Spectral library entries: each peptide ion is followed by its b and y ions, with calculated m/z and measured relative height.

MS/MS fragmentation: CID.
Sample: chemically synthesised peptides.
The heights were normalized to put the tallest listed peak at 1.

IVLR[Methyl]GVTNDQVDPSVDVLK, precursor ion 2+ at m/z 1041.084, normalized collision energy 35
359.265 <0.030>(y3) 474.292 <0.020>(y4) 496.361 <0.010>(b4) 573.361 <0.010>(y5) 652.450 <0.010>(b6) 662.865 <0.010>(b12(2+)) 753.498 <0.020>(b7) 754.907 <0.010>(b14(2+))
757.445 <0.590>(y7) 861.955 <0.030>(b16(2+)) 867.541 <0.020>(b8) 872.472 <0.040>(y8) 911.489 <0.010>(b17(2+)) 968.031 <0.020>(b18(2+)) 971.541 <0.020>(y9) 982.568 <0.200>(b9)
984.542 <0.020>(y18(2+)) 1099.599 <0.040>(y10) 1110.627 <0.030>(b10) 1209.695 <0.100>(b11) 1324.722 <1.000>(b12) 1328.669 <0.010>(y12) 1429.717 <0.010>(y13) 1508.807 <0.010>(b14)
1607.875 <0.030>(b15) 1722.902 <0.050>(b16) 1821.970 <0.030>(b17) 1935.055 <0.020>(b18)

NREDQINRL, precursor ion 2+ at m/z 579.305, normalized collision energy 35
271.151 <0.056>(b2) 288.203 <0.014>(y2) 400.194 <0.028>(b3) 402.246 <0.056>(y3) 435.707 <0.028>(b7(2+)) 444.233 <0.014>(y7(2+)) 513.757 <1.000>(b8(2+)) 515.330 <0.634>(y4)
522.283 <0.042>(y8(2+)) 643.389 <0.578>(y5) 756.363 <0.085>(b6) 758.416 <0.070>(y6) 870.406 <0.042>(b7) 887.458 <0.085>(y7) 1026.508 <0.014>(b8)

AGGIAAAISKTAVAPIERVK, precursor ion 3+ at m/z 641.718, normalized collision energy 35
299.171 <0.050>(b4) 370.208 <0.050>(b5) 371.235 <0.290>(y6(2+)) 402.282 <0.040>(y3) 406.753 <0.150>(y7(2+)) 441.246 <0.070>(b6) 456.287 <0.050>(y8(2+)) 471.274 <0.060>(b11(2+))
491.806 <0.030>(y9(2+)) 506.793 <0.050>(b12(2+)) 512.283 <0.100>(b7) 531.325 <0.080>(y4) 542.330 <0.150>(y10(2+)) 556.327 <0.110>(b13(2+)) 591.846 <0.070>(b14(2+)) 606.377 <0.070>(y11(2+))
625.367 <0.110>(b8) 644.409 <0.020>(y5) 649.893 <0.050>(y12(2+)) 696.914 <0.020>(b16(2+)) 706.435 <0.270>(y13(2+)) 712.399 <0.050>(b9) 741.462 <0.990>(y6) 777.472 <0.680>(y15(2+))
812.499 <1.000>(y7) 839.486 <0.050>(b18(2+)) 840.494 <0.050>(b10) 869.533 <0.070>(y17(2+)) 889.020 <0.060>(b19(2+)) 898.044 <0.150>(y18(2+)) 911.567 <0.080>(y8) 926.554 <0.050>(y19(2+))
941.541 <0.030>(b11) 982.604 <0.020>(y9) 1012.579 <0.080>(b12) 1083.652 <0.040>(y10) 1111.647 <0.060>(b13) 1182.684 <0.070>(b14)

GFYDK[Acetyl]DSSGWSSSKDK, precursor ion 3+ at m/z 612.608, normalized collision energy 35
205.097 <0.030>(b2) 368.160 <0.010>(b3) 534.751 <0.020>(y10(2+)) 592.265 <0.070>(y11(2+)) 653.293 <0.010>(b5) 677.318 <0.060>(y12(2+)) 734.831 <0.190>(y13(2+)) 768.320 <0.020>(b6)
816.363 <1.000>(y14(2+))

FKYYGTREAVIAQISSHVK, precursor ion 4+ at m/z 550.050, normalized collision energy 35
246.181 <0.030>(y2) 276.171 <0.070>(b2) 279.156 <0.040>(y5(2+)) 335.698 <0.080>(y6(2+)) 349.175 <0.020>(b8(3+)) 380.687 <0.020>(b6(2+)) 383.240 <0.050>(y3) 384.896 <0.010>(y11(3+))
399.727 <0.050>(y7(2+)) 427.910 <0.020>(y12(3+)) 435.246 <0.090>(y8(2+)) 439.234 <0.050>(b3) 443.571 <0.030>(b11(3+)) 458.737 <0.070>(b7(2+)) 467.250 <0.160>(b12(3+)) 470.272 <0.130>(y4)
479.944 <0.030>(y13(3+)) 491.788 <0.040>(y9(2+)) 509.937 <0.050>(b13(3+)) 513.626 <0.100>(y14(3+)) 523.259 <0.140>(b8(2+)) 532.634 <0.200>(y15(3+)) 541.322 <0.350>(y10(2+)) 557.304 <0.410>(y5)
558.777 <0.190>(b9(2+)) 576.840 <0.070>(y11(2+)) 586.988 <0.080>(y16(3+)) 602.297 <0.040>(b4) 605.653 <0.040>(b16(3+)) 608.311 <0.640>(b10(2+)) 641.362 <1.000>(y12(2+)) 651.339 <0.300>(b17(3+))
659.319 <0.080>(b5) 664.854 <0.570>(b11(2+)) 670.388 <0.530>(y6) 684.041 <0.130>(y18(3+)) 700.372 <0.710>(b12(2+)) 719.412 <0.070>(y13(2+)) 760.366 <0.050>(b6) 764.401 <0.980>(b13(2+))
769.936 <0.010>(y14(2+)) 798.447 <0.130>(y7) 820.943 <0.080>(b14(2+)) 864.459 <0.010>(b15(2+)) 869.484 <0.050>(y8) 916.468 <0.010>(b7) 976.505 <0.020>(b17(2+))

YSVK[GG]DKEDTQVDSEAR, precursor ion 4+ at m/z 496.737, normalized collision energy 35
175.119 <0.020>(y1) 231.619 <0.030>(y4(2+)) 246.156 <0.100>(y2) 251.103 <0.020>(b2) 289.132 <0.090>(y5(2+)) 296.658 <0.020>(b4(2+)) 338.667 <0.110>(y6(2+)) 354.172 <0.010>(b5(2+))
375.199 <0.110>(y3) 394.188 <0.060>(b9(3+)) 402.696 <0.030>(y7(2+)) 418.219 <0.030>(b6(2+)) 426.537 <0.020>(y11(3+)) 436.874 <0.650>(b10(3+)) 453.220 <0.070>(y8(2+)) 462.231 <0.330>(y4)
464.879 <0.040>(y12(3+)) 469.897 <0.840>(b11(3+)) 508.239 <0.330>(b12(3+)) 537.250 <0.150>(b13(3+)) 540.254 <0.100>(b8(2+)) 545.592 <0.020>(y13(3+)) 575.255 <0.050>(y10(2+)) 577.258 <0.590>(y5)
578.615 <0.220>(y14(3+)) 580.264 <0.050>(b14(3+)) 590.778 <0.140>(b9(2+)) 592.309 <0.040>(b4) 603.943 <0.010>(b15(3+)) 607.626 <0.030>(y15(3+)) 639.302 <0.010>(y11(2+)) 654.807 <1.000>(b10(2+))
676.326 <0.170>(y6) 704.341 <0.320>(b11(2+)) 707.336 <0.010>(b5) 761.855 <0.080>(b12(2+)) 805.371 <0.020>(b13(2+)) 817.884 <0.010>(y13(2+))

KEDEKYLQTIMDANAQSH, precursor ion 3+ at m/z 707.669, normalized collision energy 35
243.109 <0.050>(y2) 258.145 <0.010>(b2) 371.167 <0.030>(y3) 373.172 <0.060>(b3) 437.180 <0.020>(y8(2+)) 442.204 <0.060>(y4) 453.732 <0.030>(b7(2+)) 493.722 <0.020>(y9(2+))
502.214 <0.060>(b4) 517.761 <0.080>(b8(2+)) 544.245 <0.020>(y10(2+)) 556.247 <0.130>(y5) 568.285 <0.090>(b9(2+)) 608.275 <0.050>(y11(2+)) 624.827 <0.430>(b10(2+)) 627.284 <0.270>(y6)
630.309 <0.080>(b5) 664.817 <0.010>(y12(2+)) 690.347 <0.200>(b11(2+)) 742.311 <0.460>(y7) 747.861 <0.270>(b12(2+)) 783.379 <0.070>(b13(2+)) 793.373 <0.040>(b6) 810.396 <0.040>(y14(2+))
840.401 <0.060>(b14(2+)) 873.352 <1.000>(y8) 875.919 <0.210>(b15(2+)) 906.457 <0.120>(b7) 932.431 <0.150>(y16(2+)) 939.949 <0.100>(b16(2+)) 983.465 <0.120>(b17(2+)) 986.436 <0.170>(y9)
996.952 <0.300>(y17(2+)) 1034.515 <0.090>(b8) 1087.484 <0.150>(y10) 1135.563 <0.030>(b9) 1215.542 <0.010>(y11) 1248.647 <0.020>(b10)

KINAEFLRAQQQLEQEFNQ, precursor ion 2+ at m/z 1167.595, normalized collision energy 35
537.230 <0.020>(y4) 556.309 <0.020>(b5) 586.333 <0.010>(b10(2+)) 650.362 <0.020>(b11(2+)) 665.289 <0.050>(y5) 703.377 <0.030>(b6) 714.391 <0.030>(b12(2+)) 770.933 <0.030>(b13(2+))
794.332 <0.020>(y6) 816.461 <0.050>(b7) 835.455 <0.070>(b14(2+)) 889.945 <0.020>(y14(2+)) 899.484 <0.090>(b15(2+)) 907.416 <0.060>(y7) 954.466 <0.020>(y15(2+)) 964.005 <0.260>(b16(2+))
972.562 <0.100>(b8) 989.984 <0.020>(y16(2+)) 1035.474 <0.060>(y8) 1037.539 <0.600>(b17(2+)) 1043.600 <0.090>(b9) 1047.006 <0.020>(y17(2+)) 1094.561 <1.000>(b18(2+)) 1103.548 <0.100>(y18(2+))
1171.658 <0.050>(b10) 1291.591 <0.040>(y10) 1299.717 <0.150>(b11) 1362.628 <0.020>(y11) 1427.775 <0.150>(b12) 1518.729 <0.080>(y12) 1540.859 <0.180>(b13) 1631.814 <0.050>(y13)
1669.902 <0.200>(b14) 1778.882 <0.060>(y14) 1797.961 <0.060>(b15) 1907.925 <0.010>(y15) 1927.003 <0.030>(b16) 1978.962 <0.010>(y16)

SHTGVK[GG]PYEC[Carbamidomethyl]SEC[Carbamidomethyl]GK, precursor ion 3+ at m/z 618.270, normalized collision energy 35
204.134 <0.030>(y2) 225.098 <0.410>(b2) 326.146 <0.120>(b3) 362.690 <0.190>(b6(2+)) 364.165 <0.120>(y3) 370.639 <0.050>(y6(2+)) 383.167 <0.020>(b4) 411.217 <0.030>(b7(2+))
435.160 <0.040>(y7(2+)) 482.236 <0.270>(b5) 493.208 <0.300>(y4) 516.692 <0.020>(y8(2+)) 557.270 <0.320>(b9(2+)) 565.218 <1.000>(y9(2+)) 580.240 <0.650>(y5) 637.285 <0.060>(b10(2+))
680.801 <0.040>(b11(2+)) 686.287 <0.520>(y10(2+)) 724.374 <0.400>(b6) 735.821 <0.040>(y11(2+)) 740.270 <0.690>(y6) 745.322 <0.090>(b12(2+)) 764.332 <0.890>(y12(2+)) 814.856 <0.870>(y13(2+))
825.338 <0.050>(b13(2+)) 853.849 <0.050>(b14(2+)) 869.313 <0.440>(y7) 984.490 <0.020>(b8) 1032.376 <0.060>(y8) 1113.532 <0.010>(b9) 1129.429 <0.730>(y9)